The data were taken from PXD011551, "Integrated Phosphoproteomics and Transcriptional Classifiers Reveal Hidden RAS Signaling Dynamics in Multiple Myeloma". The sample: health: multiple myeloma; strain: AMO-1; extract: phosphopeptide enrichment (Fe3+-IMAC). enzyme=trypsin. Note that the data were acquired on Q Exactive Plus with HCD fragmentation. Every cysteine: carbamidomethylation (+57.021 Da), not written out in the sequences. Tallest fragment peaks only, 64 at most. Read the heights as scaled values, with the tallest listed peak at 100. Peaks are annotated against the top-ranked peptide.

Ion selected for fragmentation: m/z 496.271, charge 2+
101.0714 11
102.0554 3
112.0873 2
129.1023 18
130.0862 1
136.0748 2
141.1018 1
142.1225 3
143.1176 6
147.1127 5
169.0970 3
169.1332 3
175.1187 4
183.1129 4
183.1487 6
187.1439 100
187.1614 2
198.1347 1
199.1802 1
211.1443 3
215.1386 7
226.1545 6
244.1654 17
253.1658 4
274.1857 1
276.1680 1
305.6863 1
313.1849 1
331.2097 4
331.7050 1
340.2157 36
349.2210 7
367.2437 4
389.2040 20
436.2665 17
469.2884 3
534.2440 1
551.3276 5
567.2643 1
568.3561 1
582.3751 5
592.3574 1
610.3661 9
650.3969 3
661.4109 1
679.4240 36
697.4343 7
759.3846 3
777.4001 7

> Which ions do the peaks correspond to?
147.1127: y1 +K
244.1654: y2 +P
567.2643: y4 +RS[+79.9663]
777.4001: y6 +PI
389.2040: y6^2+
215.1386: b2 +TL
129.1023: y1-18
130.0862: y1-17
226.1545: y2-18
313.1849: y3-98
469.2884: y4-98
582.3751: y5-98
679.4240: y6-98
759.3846: y6-18
340.2157: y6-98^2+
650.3969: b6-98
187.1439: a2
183.1487: LP-28 internal
211.1443: LP internal
367.2437: PIR internal
534.2440: PIRS[+79.9663] internal
112.0873: imm R-17

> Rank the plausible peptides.
TLPIRS[+79.9663]PK
Reliability: confident

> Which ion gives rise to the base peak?
The peak at m/z 187.1439 belongs to a2, i.e. the first 2 residues (TL), charge 1+, minus CO.

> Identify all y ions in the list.
y1, y2, y4 and y6.

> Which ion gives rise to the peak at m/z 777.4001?
The ion y6 gives the peak at m/z 777.4001; it corresponds to the last 6 residues (PIRSPK), charge 1+.